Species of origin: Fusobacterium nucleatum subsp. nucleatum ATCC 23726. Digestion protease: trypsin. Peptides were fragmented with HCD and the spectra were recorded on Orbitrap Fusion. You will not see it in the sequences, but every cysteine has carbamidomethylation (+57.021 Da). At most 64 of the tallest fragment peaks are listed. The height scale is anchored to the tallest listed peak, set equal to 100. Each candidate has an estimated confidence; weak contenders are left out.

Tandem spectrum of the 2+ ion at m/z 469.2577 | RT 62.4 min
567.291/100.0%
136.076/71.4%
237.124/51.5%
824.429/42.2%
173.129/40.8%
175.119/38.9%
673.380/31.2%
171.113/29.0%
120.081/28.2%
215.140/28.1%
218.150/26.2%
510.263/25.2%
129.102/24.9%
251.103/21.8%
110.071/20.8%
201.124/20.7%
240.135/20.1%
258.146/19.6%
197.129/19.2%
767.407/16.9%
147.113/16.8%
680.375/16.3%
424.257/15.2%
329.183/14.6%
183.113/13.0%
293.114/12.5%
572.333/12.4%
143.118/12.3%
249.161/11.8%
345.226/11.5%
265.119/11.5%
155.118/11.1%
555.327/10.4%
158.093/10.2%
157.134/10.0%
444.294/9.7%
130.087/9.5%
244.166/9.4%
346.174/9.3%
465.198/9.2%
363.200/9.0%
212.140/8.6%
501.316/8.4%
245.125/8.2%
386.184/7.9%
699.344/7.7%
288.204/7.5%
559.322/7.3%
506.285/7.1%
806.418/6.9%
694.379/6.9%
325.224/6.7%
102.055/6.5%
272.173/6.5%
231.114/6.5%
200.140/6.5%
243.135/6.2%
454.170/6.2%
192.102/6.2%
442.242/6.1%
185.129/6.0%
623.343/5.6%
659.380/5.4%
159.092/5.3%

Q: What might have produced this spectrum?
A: LGSIGFTSR
Certainty: almost certain
Lower-ranked matches: nothing close

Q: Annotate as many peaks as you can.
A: 567.291: y5; 824.429: y8; 175.119: y1; 171.113: b2; 120.081: Imm-F; 240.135: b3-H2O; 258.146: b3; 767.407: y7; 680.375: y6; 143.118: a2; 158.093: y1-NH3; 346.174: y3-NH3; 363.200: y3; 245.125: y2-NH3; 806.418: y8-H2O

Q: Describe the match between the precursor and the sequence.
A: A theoretical m/z of 469.2587 puts the error at -2.2 ppm.

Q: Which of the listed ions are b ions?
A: b2 and b3.

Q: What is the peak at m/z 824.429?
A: Peak m/z 824.429 -> y8: the last 8 residues (GSIGFTSR), charge 1+.

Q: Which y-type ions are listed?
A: y1, y3, y5, y6, y7 and y8.